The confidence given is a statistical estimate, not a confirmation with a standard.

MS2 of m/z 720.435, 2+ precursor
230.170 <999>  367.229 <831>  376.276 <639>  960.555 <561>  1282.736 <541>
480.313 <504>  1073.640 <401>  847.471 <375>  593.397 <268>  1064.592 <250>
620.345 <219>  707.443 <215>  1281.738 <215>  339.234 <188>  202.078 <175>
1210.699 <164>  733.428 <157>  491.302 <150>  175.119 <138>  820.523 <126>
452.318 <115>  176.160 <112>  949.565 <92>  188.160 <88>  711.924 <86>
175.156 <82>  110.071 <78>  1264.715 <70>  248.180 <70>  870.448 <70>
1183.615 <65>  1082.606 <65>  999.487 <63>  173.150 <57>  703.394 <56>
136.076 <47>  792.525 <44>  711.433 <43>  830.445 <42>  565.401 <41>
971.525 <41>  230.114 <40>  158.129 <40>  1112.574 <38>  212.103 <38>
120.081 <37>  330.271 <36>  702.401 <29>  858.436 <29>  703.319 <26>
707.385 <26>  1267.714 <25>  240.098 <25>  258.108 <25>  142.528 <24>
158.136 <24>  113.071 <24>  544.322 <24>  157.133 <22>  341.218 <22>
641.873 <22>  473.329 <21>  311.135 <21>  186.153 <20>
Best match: (+229.16)-HIINIEDK(+229.16), confident, 99%
Modifications: a TMT 6/10/11-plex tag on the N-terminus and a TMT 6/10/11-plex tag on K8
Molecular formula: C59[13C]8H112N14[15N]2O18
Calculated monoisotopic mass: 1438.8550 Da
Explained intensity: 70%
Bonds covered: 7 of 7
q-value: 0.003
Peptide ends: one end was not made by the enzyme
Fragment ions: [(110.071, "imm. H"), (230.170, "whole tag"), (339.234, "a1"), (341.218, "internal-IIN"), (367.229, "b1"), (376.276, "y1"), (452.318, "a2"), (480.313, "b2"), (491.302, "y2"), (565.401, "a3"), (593.397, "b3"), (620.345, "y3"), (707.443, "b4"), (711.433, "prec-H2O++"), (711.924, "prec-NH3++"), (733.428, "y4"), (792.525, "a5"), (820.523, "b5"), (830.445, "y5-NH3"), (847.471, "y5"), (949.565, "b6"), (960.555, "y6"), (1064.592, "b7"), (1073.640, "y7")]

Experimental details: Material from Chryseobacterium sp. P567 was analysed. The digesting enzyme was trypsin. Instrument used: Orbitrap Exploris 480. Fragmentation used: HCD.